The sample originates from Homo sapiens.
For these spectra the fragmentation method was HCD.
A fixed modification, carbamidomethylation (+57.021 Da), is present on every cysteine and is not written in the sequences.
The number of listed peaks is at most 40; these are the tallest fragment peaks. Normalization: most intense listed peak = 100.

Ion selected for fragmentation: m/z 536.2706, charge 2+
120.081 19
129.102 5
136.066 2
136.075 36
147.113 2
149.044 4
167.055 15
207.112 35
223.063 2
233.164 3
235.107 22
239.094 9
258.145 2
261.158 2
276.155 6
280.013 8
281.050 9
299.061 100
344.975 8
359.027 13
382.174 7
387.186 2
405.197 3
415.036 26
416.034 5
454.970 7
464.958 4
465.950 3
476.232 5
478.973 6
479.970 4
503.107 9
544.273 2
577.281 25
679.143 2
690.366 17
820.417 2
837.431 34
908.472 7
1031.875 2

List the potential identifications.
- YAFLTAEEK - 0.99

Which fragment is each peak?
136.075 (imm(Y)); 207.112 (a2); 837.431 (y7); 577.281 (y5); 235.107 (b2); 120.081 (imm(F)); 690.366 (y6); 382.174 (b3); 908.472 (y8); 276.155 (y2); 476.232 (y4); 129.102 (y1-H2O); 233.164 (internal-FL-CO); 405.197 (y3); 147.113 (y1); 258.145 (y2-H2O); 387.186 (y3-H2O); 261.158 (internal-FL)

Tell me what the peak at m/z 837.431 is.
m/z 837.431: y7, the last 7 residues (FLTAEEK), charge 1+.

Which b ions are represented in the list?
b2 and b3.

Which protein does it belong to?
RING finger and SPRY domain-containing protein 1 (RSPRY1, Q96DX4), residues 497 to 505.